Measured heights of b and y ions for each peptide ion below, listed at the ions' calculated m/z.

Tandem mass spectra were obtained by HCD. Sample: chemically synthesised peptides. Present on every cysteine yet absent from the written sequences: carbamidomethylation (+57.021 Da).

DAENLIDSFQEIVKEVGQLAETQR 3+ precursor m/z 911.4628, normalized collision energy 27
175.119	31	y1
187.071	15	b2
316.114	18	b3
404.225	7	y3
430.157	20	b4
533.268	15	y4
543.241	28	b5
604.305	27	y5
629.841	13	y11^2
656.325	9	b6
800.439	9	y14^2
902.469	61	y8
938.002	17	y16^2
981.518	23	y17^2
1001.537	20	y9
1039.032	87	y18^2
1065.042	12	b19^2
1095.574	100	y19^2
1130.580	11	y10
1152.116	24	y20^2
1209.137	22	y21^2
1258.675	12	y11

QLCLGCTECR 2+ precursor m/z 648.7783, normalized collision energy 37
175.119	20	y1
242.150	13	b2
335.150	24	y2
402.181	4	b3
464.192	3	y3
565.240	11	y4
725.271	15	y5
782.292	100	y6
895.376	39	y7
1055.407	56	y8
1168.491	4	y9

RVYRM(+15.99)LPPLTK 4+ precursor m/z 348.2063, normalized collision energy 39
147.113	27	y1
192.452	1	b4^3
248.160	24	y2
256.177	7	b2
288.174	100	b4^2
361.245	5	y3
361.692	45	b5^2
418.234	13	b6^2
419.240	7	b3
458.297	7	y4
486.289	1	y8^2

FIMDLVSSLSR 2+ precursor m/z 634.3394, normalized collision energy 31
175.119	6	y1
261.160	32	b2
262.151	3	y2
375.235	4	y3
392.200	2	b3
462.267	17	y4
504.263	1	y9^2
507.227	10	b4
549.299	42	y5
620.311	2	b5
648.367	35	y6
761.452	28	y7
876.479	40	y8
1007.519	100	y9
1120.603	5	y10

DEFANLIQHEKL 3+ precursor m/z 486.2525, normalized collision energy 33
132.102	100	y1
245.077	31	b2
260.197	18	y2
384.224	4	y6^2
389.239	4	y3
392.145	3	b3
440.766	5	y7^2
497.788	9	y8^2
526.298	10	y4
533.306	13	y9^2
606.840	11	y10^2
654.357	9	y5
767.441	12	y6
880.525	4	y7
994.568	6	y8

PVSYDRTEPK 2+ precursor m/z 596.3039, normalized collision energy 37
147.113	8	y1
197.128	23	b2
244.166	39	y2
284.160	7	b3
454.727	1	y7^2
474.256	1	y4
474.725	2	b8^2
498.243	3	y8^2
547.777	4	y9^2
562.251	2	b5
630.357	15	y5
718.352	3	b6
745.384	6	y6
819.400	3	b7
908.447	13	y7
948.442	26	b8
995.479	100	y8
1094.548	28	y9